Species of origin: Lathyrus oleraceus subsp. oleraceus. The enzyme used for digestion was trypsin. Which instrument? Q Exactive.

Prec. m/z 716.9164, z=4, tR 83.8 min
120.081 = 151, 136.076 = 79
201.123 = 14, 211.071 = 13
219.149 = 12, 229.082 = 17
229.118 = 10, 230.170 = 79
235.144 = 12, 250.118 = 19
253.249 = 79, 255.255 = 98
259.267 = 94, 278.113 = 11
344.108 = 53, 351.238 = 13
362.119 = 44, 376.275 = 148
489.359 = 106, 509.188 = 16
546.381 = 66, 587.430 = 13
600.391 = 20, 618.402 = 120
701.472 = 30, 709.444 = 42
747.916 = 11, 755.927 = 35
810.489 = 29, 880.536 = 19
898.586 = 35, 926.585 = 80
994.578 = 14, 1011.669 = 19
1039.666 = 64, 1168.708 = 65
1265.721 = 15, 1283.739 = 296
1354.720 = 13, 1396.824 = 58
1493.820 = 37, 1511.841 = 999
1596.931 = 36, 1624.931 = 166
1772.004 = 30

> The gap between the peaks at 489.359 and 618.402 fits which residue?
The gap amounts to 129.043; the matching residue is glutamate (E) at residue mass 129.043.

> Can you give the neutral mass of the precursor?
Take the m/z, subtract 1.00728, multiply what remains by 4, and you get 2863.636 Da.

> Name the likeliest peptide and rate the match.
(+229.16)-K(+229.16)NPQLQ(+0.98)DLDIFVNYVEIK(+229.16) - 0.99

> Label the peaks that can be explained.
120.081 immonium F, 136.076 immonium Y, 201.123 internal DL-CO, 229.118 internal DL, 230.170 cleaved tag, 250.118 internal NY-CO, 278.113 internal NY, 351.238 b2^2+, 376.275 y1, 489.359 y2, 587.430 b1, 600.391 y3-H2O, 618.402 y3, 701.472 b2, 747.916 b9-NH3^2+, 880.536 y5, 898.586 a4, 926.585 b4, 994.578 y6, 1011.669 a5, 1039.666 b5, 1168.708 b6, 1265.721 b7-H2O, 1283.739 b7, 1396.824 b8, 1493.820 b9-H2O, 1511.841 b9, 1596.931 a10, 1624.931 b10, 1772.004 b11